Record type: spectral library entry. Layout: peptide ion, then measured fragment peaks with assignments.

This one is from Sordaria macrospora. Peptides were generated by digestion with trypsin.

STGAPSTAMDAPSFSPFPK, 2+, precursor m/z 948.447
171.076 11 b2-H2O
185.092 15 int(PS)
189.087 8 b2
228.097 49 b3-H2O
244.165 39 y2
246.108 44 b3
267.134 7
268.129 22 int(PST-H2O)
286.140 9 int(PST)
289.150 19 a4
299.135 14 b4-H2O
317.145 22 b4
333.155 8
339.165 9
357.176 18 int(APST)
380.146 7
488.286 30 y4
575.321 22 y5
585.244 8
603.244 19 int(PSTAMD)
674.283 12
790.878 37
906.472 99 y8
970.508 16
971.507 36
977.509 63 y9
1069.588 8
1070.579 25
1092.533 54 y10
1169.649 21
1223.579 50 y11
1282.713 7
1294.613 22 y12
1295.607 51
1395.669 10 y13
1396.661 29
1482.690 12 y14
1483.693 21 y14 M+1
1579.757 20 y15
1580.744 100
Probability: 99%

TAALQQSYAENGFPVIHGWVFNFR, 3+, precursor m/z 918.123
199.108 4
242.150 5 int(LQ)
244.129 39 b3
257.124 5 int(QQ)
301.113 5 int(ENG)
313.187 4 int(ALQ)
318.130 6
329.216 6
357.216 8 b4
485.274 4 b5
571.321 4
583.298 8 y4
682.371 7 y5
686.871 6
758.411 4
793.730 5
838.481 5
868.453 6 y6
910.461 6
925.466 42 y7
1027.514 8
1032.542 6
1062.523 61 y8
1070.534 5 y18(2+)
1071.025 17
1135.059 11
1151.607 7
1175.617 14 y9
1199.086 5
1250.666 6
1325.684 4
1326.685 10
1371.733 100 y11
1464.619 6
1576.817 6
1689.886 14 y14
1889.947 18 y16
2251.061 25 y19-NH3
2361.100 8
2379.128 22 y20-NH3
Probability: 99%

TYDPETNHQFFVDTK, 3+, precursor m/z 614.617
129.100 10
130.086 4 y1-NH3
136.076 11 imm. Y
147.113 8 y1
193.098 4
199.108 4 int(PE-CO)
213.087 3 int(DP)
227.103 6 int(PE)
230.150 6 y2-H2O
237.123 100 a2
248.160 38 y2
265.118 15 b2
279.097 5 int(YD)
315.177 3
363.188 10 y3
369.177 3
380.143 10 b3
383.196 7
462.256 5 y4
579.249 4 int(PETNH)
609.325 4 y5
618.805 3 y10(2+)
707.303 6
723.338 3 y12-NH3(2+)
731.852 22 y12(2+)
732.344 4
756.390 8 y6
772.389 4
789.359 5 y13(2+)
822.326 3
854.369 5
884.443 6 y7
1001.445 6
1021.496 6
1100.505 7
1116.465 4
1198.491 3
1215.547 19
1236.581 4
1330.555 5
Probability: 99%

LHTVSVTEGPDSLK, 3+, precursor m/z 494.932
110.068 9
129.102 12 y1-H2O
130.087 5 y1-NH3
147.113 14 y1
166.061 4
173.129 6
203.102 11 int(TE-CO)
213.087 9 int(PD)
231.097 10 int(TE)
234.124 6
251.150 29 b2
270.109 5 int(GPD)
280.157 10 y5(2+)
282.108 5 int(PDS-H2O)
300.119 6 int(PDS)
308.669 5 y6(2+)
334.188 5 b3-H2O
347.229 22 y3
352.198 10 b3
433.255 8 b4-H2O
442.230 5
450.162 5
451.267 6 b4
462.255 10 y4
468.173 5
502.277 12
520.287 36 b5-H2O
538.300 27 b5
559.309 34 y5
601.346 13
616.330 100 y6
619.357 29 b6-H2O
637.367 13 b6
702.391 5
720.406 21 b7-H2O
727.359 22 y7-H2O
745.373 41 y7
846.421 29 y8
905.411 5
1059.543 5
Probability: 99%